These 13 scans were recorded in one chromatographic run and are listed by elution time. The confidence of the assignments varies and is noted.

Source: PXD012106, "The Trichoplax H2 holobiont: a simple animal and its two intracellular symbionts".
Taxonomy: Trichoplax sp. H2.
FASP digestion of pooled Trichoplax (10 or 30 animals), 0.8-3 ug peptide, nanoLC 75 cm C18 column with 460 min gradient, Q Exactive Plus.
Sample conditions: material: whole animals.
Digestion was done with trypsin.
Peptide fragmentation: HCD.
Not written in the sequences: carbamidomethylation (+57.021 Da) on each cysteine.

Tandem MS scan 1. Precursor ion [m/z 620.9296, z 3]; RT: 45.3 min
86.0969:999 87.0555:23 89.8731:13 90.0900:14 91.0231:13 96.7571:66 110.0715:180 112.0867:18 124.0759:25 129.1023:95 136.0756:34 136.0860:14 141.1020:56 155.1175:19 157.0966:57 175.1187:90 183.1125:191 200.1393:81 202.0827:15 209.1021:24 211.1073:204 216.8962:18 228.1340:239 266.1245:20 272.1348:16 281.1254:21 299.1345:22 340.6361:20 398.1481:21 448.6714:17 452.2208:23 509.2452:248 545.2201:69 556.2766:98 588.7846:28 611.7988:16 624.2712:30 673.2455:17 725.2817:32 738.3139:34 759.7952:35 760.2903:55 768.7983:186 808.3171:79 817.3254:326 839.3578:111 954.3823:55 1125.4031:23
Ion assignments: 175.1187 is y1 +R, 452.2208 is y3 +YN, 509.2452 is y4 +G, 624.2712 is y5 +D, 738.3139 is y6 +N, 839.3578 is y7 +T, 954.3823 is y8 +D, 725.2817 is y12++, 768.7983 is y13++ +S, 817.3254 is y14++ +P, 545.2201 is y14+++, 228.1340 is b2 +IN, 272.1348 is y2-NH3, 759.7952 is y13-H2O++, 760.2903 is y13-NH3++, 808.3171 is y14-H2O++, 211.1073 is b2-NH3, 200.1393 is a2, 202.0827 is SN internal, 281.1254 is NPS-H2O internal, 299.1345 is NPS internal, 86.0969 is imm L/I, 87.0555 is imm N, 110.0715 is imm H, 112.0867 is imm R-NH3, 136.0756 is imm Y
Candidate: INPSNEDHDTNDGYNR - very high, 99%
Mods: none; Precursor neutral mass: 1859.767 Da; Order taken from the database: I1-N2, N5-H8, Y14-N15

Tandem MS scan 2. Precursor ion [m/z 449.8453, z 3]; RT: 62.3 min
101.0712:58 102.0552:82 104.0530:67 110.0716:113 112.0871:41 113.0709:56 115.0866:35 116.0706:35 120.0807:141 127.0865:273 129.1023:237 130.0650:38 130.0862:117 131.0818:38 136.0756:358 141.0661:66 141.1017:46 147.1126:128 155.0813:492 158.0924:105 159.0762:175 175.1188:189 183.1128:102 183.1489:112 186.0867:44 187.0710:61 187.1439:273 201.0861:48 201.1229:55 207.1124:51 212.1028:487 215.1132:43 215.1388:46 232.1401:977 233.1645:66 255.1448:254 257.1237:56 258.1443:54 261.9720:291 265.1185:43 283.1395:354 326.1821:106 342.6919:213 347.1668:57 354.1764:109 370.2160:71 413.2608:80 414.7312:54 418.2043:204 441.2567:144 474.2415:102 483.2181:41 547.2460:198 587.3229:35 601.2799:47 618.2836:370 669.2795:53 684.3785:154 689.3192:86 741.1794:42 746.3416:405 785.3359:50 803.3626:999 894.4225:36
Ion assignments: 147.1126 is y1 +K, 187.0710 is b2 +DA, 129.1023 is y1-H2O, 130.0862 is y1-NH3, 159.0762 is a2, 102.0552 is imm E, 104.0530 is imm M, 110.0716 is imm H
Candidate: DAEDAMDCVHGK - low, 60%
Precursor neutral mass: 1346.514 Da

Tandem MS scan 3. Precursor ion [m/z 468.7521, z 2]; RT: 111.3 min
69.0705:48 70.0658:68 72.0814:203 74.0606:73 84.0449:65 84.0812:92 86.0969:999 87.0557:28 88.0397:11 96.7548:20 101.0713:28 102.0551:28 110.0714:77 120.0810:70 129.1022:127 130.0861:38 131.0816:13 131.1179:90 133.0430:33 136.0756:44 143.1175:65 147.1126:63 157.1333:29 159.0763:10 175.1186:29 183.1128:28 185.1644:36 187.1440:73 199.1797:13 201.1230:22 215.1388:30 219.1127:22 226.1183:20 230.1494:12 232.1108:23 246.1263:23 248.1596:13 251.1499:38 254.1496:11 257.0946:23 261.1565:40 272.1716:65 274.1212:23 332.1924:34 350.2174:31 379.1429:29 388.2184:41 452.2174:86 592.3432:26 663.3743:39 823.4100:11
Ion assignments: 147.1126 is y1 +K, 261.1565 is y2 +N, 332.1924 is y3 +A, 592.3432 is y5 +FL, 663.3743 is y6 +A, 823.4100 is y7 +C, 274.1212 is b2 +IC, 129.1022 is y1-H2O, 130.0861 is y1-NH3, 246.1263 is a2, 219.1127 is AF internal, 379.1429 is CAF internal, 84.0812 is imm K-NH3, 86.0969 is imm L/I, 87.0557 is imm N, 120.0810 is imm F, 133.0430 is imm C(cam)
Candidate: ICAFLANK - very high, 99%
Mods: only the fixed ones; Precursor neutral mass: 935.490 Da; Order taken from the database: F4-L5

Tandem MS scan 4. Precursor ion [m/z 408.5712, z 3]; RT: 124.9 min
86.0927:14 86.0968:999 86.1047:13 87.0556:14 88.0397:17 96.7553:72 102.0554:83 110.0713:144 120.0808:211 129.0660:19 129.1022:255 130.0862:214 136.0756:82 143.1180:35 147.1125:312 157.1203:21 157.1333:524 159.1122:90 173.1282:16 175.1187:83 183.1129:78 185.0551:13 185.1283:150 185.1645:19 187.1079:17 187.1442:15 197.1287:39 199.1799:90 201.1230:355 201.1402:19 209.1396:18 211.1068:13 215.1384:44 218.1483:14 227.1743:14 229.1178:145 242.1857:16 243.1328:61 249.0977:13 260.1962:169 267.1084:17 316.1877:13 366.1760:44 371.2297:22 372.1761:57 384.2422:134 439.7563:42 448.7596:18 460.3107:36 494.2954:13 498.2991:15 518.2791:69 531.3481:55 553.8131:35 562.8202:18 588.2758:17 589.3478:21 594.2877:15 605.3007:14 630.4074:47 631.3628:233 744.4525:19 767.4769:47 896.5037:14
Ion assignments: 147.1125 is y1 +K, 260.1962 is y2 +I, 187.1442 is y3++ +I, 460.3107 is y4 +S, 531.3481 is y5 +A, 767.4769 is y7 +HV, 384.2422 is y7++, 448.7596 is y8++ +E, 498.2991 is y9++ +V, 562.8202 is y10++ +E, 229.1178 is b2 +VE, 594.2877 is b5 +VEH, 129.1022 is y1-H2O, 130.0862 is y1-NH3, 242.1857 is y2-H2O, 439.7563 is y8-H2O++, 553.8131 is y10-H2O++, 211.1068 is b2-H2O, 201.1230 is a2, 199.1799 is II-CO internal, 227.1743 is II internal, 249.0977 is EH-H2O internal, 267.1084 is EH internal, 366.1760 is VEH internal, 371.2297 is VASI internal, 86.0968 is imm L/I, 102.0554 is imm E, 110.0713 is imm H
Candidate: VEVEHVASIIK - very high, 99%
Mods: none; Precursor neutral mass: 1222.692 Da; Order taken from the database: none

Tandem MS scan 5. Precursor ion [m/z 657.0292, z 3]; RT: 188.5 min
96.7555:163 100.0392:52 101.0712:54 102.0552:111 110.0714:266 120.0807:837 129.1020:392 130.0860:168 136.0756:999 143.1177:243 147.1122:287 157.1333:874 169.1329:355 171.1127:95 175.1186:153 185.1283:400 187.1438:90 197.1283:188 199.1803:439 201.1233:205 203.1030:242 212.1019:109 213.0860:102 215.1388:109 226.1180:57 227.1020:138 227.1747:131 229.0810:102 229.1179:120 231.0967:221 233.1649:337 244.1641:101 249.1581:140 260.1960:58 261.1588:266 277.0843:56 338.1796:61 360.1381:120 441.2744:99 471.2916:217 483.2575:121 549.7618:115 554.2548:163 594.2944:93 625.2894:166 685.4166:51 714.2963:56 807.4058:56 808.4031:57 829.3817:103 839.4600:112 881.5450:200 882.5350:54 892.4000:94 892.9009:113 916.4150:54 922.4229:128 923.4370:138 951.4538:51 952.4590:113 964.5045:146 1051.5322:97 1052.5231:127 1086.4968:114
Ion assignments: 147.1122 is y1 +K, 260.1960 is y2 +L, 471.2916 is y4 +PN, 685.4166 is y6 +LT, 881.5450 is y8 +PV, 441.2744 is y8++, 171.1127 is b2 +GI, 129.1020 is y1-H2O, 130.0860 is y1-NH3, 143.1177 is a2, 136.0756 is imm Y
Candidate: GIDKNPNVSYPVLTPNLK - high, 90%
Mods: none; Precursor neutral mass: 1968.066 Da; Order taken from the database: G1-I2, D3-Y10, P11-V12, L13-T14, P15-N16

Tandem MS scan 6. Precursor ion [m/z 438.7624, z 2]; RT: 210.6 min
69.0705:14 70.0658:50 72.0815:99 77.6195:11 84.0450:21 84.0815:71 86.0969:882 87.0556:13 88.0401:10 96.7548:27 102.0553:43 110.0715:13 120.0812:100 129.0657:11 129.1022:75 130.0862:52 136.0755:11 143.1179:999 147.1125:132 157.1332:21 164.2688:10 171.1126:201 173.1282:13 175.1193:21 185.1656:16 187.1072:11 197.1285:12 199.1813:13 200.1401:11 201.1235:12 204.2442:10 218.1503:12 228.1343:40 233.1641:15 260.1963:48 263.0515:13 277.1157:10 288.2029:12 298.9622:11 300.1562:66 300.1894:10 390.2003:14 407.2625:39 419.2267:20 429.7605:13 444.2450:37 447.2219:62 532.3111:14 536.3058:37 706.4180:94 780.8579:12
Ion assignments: 147.1125 is y1 +K, 260.1963 is y2 +I, 407.2625 is y3 +F, 536.3058 is y4 +E, 706.4180 is y6 +GL, 171.1126 is b2 +GL, 228.1343 is b3 +G, 129.1022 is y1-H2O, 130.0862 is y1-NH3, 143.1179 is a2, 200.1401 is a3, 429.7605 is prec-H2O++, 277.1157 is EF internal, 300.1562 is GLE internal, 390.2003 is LEF internal, 447.2219 is GLEF internal, 84.0450 is imm E-H2O, 84.0815 is imm K-NH3, 86.0969 is imm L/I, 102.0553 is imm E, 120.0812 is imm F
Candidate: GLGLEFIK - very high, 99%
Mods: none; Precursor neutral mass: 875.510 Da; Order taken from the database: G1-L2

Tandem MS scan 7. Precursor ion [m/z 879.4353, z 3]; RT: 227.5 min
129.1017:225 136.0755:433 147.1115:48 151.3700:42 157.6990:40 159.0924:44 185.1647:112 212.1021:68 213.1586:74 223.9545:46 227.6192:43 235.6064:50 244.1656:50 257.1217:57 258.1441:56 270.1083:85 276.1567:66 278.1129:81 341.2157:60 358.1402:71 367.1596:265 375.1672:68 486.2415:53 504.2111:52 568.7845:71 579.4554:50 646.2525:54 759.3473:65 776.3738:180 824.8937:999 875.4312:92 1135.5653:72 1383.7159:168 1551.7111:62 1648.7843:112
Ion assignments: 147.1115 is y1 +K, 276.1567 is y2 +E, 1135.5653 is y9, 1551.7111 is y13, 776.3738 is y13++, 1648.7843 is y14 +P, 824.8937 is y14++, 213.1586 is b2 +IV, 341.2157 is b3 +Q, 875.4312 is b7, 129.1017 is y1-H2O, 258.1441 is y2-H2O, 185.1647 is a2, 257.1217 is QQ internal, 270.1083 is PGD internal, 278.1129 is YN internal, 367.1596 is PPGD internal, 136.0755 is imm Y
Candidate: IVQQEYNIPPGDFPDINEYKEK - high, 90%
Mods: none; Precursor neutral mass: 2635.284 Da; Order taken from the database: I1-V2, Q4-N7, P10-F13, P14-K20

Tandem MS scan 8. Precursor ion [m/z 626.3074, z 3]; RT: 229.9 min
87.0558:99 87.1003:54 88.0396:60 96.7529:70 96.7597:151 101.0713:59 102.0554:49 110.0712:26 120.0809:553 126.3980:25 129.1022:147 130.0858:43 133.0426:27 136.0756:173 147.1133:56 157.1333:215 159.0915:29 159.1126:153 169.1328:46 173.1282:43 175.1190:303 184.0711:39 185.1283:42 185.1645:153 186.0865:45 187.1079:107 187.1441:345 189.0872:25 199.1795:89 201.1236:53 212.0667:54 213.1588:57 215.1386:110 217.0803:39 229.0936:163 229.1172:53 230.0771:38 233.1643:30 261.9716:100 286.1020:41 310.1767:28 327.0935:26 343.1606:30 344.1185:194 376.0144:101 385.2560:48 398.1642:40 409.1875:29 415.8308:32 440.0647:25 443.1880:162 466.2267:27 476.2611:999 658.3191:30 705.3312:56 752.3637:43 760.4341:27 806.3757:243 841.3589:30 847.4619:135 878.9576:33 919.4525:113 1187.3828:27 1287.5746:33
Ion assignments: 175.1190 is y1 +R, 476.2611 is y4 +PGF, 705.3312 is y6 +ND, 806.3757 is y7 +T, 919.4525 is y8 +L, 229.0936 is b2 +NN, 344.1185 is b3 +D, 443.1880 is b4 +V, 212.0667 is b2-NH3, 327.0935 is b3-NH3, 841.3589 is b8-H2O, 87.0558 is a1, 159.1126 is SV-CO internal, 173.1282 is IS-CO internal, 185.1645 is VI-CO internal, 187.1079 is SV internal, 187.1441 is LT-CO internal, 189.0872 is SE-CO internal, 201.1236 is IS internal, 213.1588 is VI internal, 215.1386 is LT internal, 217.0803 is SE internal, 230.0771 is ND internal, 88.0396 is imm D, 102.0554 is imm E, 120.0809 is imm F
Candidate: NNDVISESVLTNDPGFR - very high, 99%
Mods: none; Precursor neutral mass: 1875.900 Da; Order taken from the database: I5-V9, N12-D13, P14-F16

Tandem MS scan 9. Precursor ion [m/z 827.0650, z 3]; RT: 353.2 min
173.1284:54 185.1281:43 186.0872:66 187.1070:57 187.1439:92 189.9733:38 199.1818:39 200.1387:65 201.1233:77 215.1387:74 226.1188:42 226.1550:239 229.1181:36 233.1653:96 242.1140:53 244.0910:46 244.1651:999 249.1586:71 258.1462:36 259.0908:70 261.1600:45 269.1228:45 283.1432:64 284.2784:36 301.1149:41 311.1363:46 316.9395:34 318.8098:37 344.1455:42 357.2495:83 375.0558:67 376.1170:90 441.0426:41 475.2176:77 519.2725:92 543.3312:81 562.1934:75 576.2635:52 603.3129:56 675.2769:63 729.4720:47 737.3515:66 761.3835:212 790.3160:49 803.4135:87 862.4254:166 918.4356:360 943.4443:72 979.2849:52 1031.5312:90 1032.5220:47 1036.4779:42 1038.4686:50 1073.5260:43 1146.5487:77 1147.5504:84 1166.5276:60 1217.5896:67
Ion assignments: 244.1651 is y2 +PK, 357.2495 is y3 +I, 543.3312 is y4 +W, 803.4135 is y6 +ME, 918.4356 is y7 +D, 1031.5312 is y8 +I, 1146.5487 is y9 +D, 1217.5896 is y10 +A, 761.3835 is b7, 862.4254 is b8 +T, 226.1550 is y2-H2O, 186.0872 is NA internal, 200.1387 is AK internal, 201.1233 is DI-CO internal, 229.1181 is DI internal, 301.1149 is NAD internal, 344.1455 is DID internal, 376.1170 is DME internal, 475.2176 is PTFE internal, 562.1934 is DMEW internal, 576.2635 is PTFET internal, 1147.5504 is y9 iso1
Candidate: SAKPTFETGTQNADIDMEWIPK - high, 90%
Mods: none; Precursor neutral mass: 2478.173 Da; Order taken from the database: S1-E7, G9-N12, M17-E18, P21-K22

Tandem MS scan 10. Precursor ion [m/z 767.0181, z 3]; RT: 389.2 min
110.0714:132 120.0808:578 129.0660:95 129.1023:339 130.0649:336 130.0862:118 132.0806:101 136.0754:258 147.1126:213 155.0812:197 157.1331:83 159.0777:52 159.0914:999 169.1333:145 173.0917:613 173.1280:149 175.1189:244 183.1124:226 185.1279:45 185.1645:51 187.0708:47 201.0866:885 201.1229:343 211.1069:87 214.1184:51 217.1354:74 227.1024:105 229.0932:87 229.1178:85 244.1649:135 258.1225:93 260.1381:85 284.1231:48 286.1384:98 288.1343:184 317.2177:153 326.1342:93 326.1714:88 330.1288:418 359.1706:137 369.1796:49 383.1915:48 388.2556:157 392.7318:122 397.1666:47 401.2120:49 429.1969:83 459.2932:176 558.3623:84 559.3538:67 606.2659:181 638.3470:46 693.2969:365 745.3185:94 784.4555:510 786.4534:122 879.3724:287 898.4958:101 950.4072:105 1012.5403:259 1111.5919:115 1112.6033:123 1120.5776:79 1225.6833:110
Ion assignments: 175.1189 is y1 +R, 606.2659 is y5, 693.2969 is y6 +S, 879.3724 is y7 +W, 950.4072 is y8 +A, 201.1229 is b2 +LS, 745.3185 is b7, 183.1124 is b2-H2O, 173.1280 is a2, 120.0808 is imm F, 159.0914 is imm W
Candidate: LSESPCALVASSFAWSGNMER - high, 90%
Mods: only the fixed ones; Precursor neutral mass: 2298.032 Da; Order taken from the database: L1-S2, E3-A7, L8-F13, G17-E20

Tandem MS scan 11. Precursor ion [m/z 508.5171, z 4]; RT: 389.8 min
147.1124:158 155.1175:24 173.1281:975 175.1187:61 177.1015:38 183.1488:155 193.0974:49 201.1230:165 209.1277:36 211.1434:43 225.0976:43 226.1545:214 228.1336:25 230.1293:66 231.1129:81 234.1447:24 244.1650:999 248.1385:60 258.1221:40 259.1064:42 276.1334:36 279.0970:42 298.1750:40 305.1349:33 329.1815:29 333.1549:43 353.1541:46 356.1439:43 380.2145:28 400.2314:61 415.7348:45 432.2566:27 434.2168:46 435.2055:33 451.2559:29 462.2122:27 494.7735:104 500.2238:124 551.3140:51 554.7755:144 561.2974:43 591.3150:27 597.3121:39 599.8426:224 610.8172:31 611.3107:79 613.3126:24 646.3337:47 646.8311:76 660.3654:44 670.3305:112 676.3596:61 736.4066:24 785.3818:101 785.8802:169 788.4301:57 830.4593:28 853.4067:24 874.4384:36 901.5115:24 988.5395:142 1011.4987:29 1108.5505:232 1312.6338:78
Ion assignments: 175.1187 is y1 +R, 432.2566 is y3 +KE, 561.2974 is y4 +E, 660.3654 is y5 +V, 788.4301 is y6 +Q, 901.5115 is y7 +L, 451.2559 is y7++, 988.5395 is y8 +S, 494.7735 is y8++, 551.3140 is y9++ +I, 599.8426 is y10++ +P, 400.2314 is y10+++, 225.0976 is b2 +HS, 353.1541 is b3 +Q, 500.2238 is b4 +F, 613.3126 is b5 +I, 670.3305 is b6 +G
Candidate: HSQFIGYPISLQVEKER - high, 90%
Mods: none; Precursor neutral mass: 2030.039 Da; Order taken from the database: H1-S2, K15-E16

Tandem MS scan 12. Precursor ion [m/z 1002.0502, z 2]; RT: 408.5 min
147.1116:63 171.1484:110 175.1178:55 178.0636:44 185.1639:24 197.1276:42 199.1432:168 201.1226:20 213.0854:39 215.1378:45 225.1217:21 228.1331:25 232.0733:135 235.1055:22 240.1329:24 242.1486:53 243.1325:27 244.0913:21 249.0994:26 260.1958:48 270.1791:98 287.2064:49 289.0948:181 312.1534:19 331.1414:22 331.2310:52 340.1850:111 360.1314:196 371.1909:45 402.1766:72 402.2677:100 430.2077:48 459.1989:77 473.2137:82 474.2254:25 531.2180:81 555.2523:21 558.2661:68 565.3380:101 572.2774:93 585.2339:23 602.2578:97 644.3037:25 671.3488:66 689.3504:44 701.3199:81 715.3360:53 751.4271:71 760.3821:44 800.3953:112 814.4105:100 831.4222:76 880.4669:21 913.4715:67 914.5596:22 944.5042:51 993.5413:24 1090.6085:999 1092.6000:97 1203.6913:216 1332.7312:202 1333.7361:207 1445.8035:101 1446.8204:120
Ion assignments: 147.1116 is y1 +K, 260.1958 is y2 +L, 331.2310 is y3 +A, 402.2677 is y4 +A, 565.3380 is y5 +Y, 751.4271 is y7 +SV, 880.4669 is y8 +E, 1090.6085 is y10 +PL, 1203.6913 is y11 +I, 1332.7312 is y12 +E, 1445.8035 is y13 +L, 199.1432 is b2 +VV, 270.1791 is b3 +A, 430.2077 is b4 +C, 558.2661 is b5 +Q, 671.3488 is b6 +L, 800.3953 is b7 +E, 913.4715 is b8 +I, 171.1484 is a2, 993.5413 is prec-NH3++, 215.1378 is LE-CO internal, 225.1217 is LE-H2O internal, 232.0733 is AC internal, 235.1055 is YA internal, 242.1486 is QL internal, 243.1325 is LE internal, 289.0948 is CQ internal, 331.1414 is VAC internal, 340.1850 is EIP internal, 360.1314 is ACQ internal, 371.1909 is QLE internal, 402.1766 is CQL internal, 459.1989 is VACQ internal, 473.2137 is ACQL internal, 531.2180 is CQLE internal, 1333.7361 is y12 iso1
Candidate: VVACQLEIPLESVYAALK - very high, 99%
Mods: only the fixed ones; Precursor neutral mass: 2002.086 Da; Order taken from the database: P9-L10, S12-V13

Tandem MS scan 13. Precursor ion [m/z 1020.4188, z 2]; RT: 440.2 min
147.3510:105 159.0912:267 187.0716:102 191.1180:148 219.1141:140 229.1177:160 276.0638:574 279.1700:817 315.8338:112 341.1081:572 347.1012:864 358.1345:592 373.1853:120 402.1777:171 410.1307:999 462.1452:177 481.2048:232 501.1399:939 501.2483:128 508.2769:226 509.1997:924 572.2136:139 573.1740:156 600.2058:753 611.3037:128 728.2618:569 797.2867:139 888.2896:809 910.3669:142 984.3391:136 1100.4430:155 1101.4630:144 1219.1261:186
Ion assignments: 279.1700 is y2 +FL, 341.1081 is b4, 501.1399 is b5 +C, 600.2058 is b6 +V, 728.2618 is b7 +Q, 888.2896 is b8 +C, 1100.4430 is b10 +LV, 984.3391 is b9-NH3, 572.2136 is a6, 187.0716 is DA internal, 191.1180 is AF-CO internal, 219.1141 is AF internal, 229.1177 is VE internal, 276.0638 is DC internal, 347.1012 is CDA internal, 402.1777 is QCL internal, 462.1452 is WCD internal, 501.2483 is VQCL internal, 159.0912 is imm W
Candidate: (pyro)-QGGDCVQCLVEWCDAFL - high, 90%
Mods: cyclisation to pyroglutamate on the N-terminus; Precursor neutral mass: 2038.823 Da; Order taken from the database: Q1-D4, L9-V10, E11-A15, F16-L17